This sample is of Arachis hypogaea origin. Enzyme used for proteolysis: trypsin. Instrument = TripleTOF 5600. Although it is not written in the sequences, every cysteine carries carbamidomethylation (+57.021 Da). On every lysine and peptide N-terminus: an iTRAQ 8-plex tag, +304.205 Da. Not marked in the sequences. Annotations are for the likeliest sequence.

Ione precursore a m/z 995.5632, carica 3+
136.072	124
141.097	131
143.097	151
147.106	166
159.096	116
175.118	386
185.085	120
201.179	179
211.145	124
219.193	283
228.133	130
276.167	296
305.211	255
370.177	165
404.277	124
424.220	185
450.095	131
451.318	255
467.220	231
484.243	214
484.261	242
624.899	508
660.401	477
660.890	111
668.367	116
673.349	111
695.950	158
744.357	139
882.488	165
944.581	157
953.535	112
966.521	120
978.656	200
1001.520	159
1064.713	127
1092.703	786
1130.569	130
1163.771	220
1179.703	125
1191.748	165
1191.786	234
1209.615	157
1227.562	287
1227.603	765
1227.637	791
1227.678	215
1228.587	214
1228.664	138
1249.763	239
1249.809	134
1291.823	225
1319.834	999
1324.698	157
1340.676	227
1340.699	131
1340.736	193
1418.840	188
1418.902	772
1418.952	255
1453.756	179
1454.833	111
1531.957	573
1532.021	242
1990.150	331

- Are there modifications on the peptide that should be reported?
  No, nothing to report.

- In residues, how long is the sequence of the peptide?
  Number of residues: 23.

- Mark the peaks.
  175.118 is y1; 211.145 is internal-LP; 228.133 is internal-LN; 305.211 is cleaved tag; 370.177 is y3-NH3; 467.220 is y4-NH3; 484.243 is y4; 624.899 is b7++; 668.367 is y6; 978.656 is b4; 1001.520 is y9; 1092.703 is b5; 1130.569 is y10; 1163.771 is a6; 1191.748 is b6; 1227.603 is y11; 1291.823 is a8; 1319.834 is b8; 1340.676 is y12; 1418.902 is b9; 1453.756 is y13; 1531.957 is b10

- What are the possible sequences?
  KGALNVGAVLILPEGFELAPPDR 99%

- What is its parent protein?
  Cytochrome f (petA, A0A191UJ85), residues 101 to 123.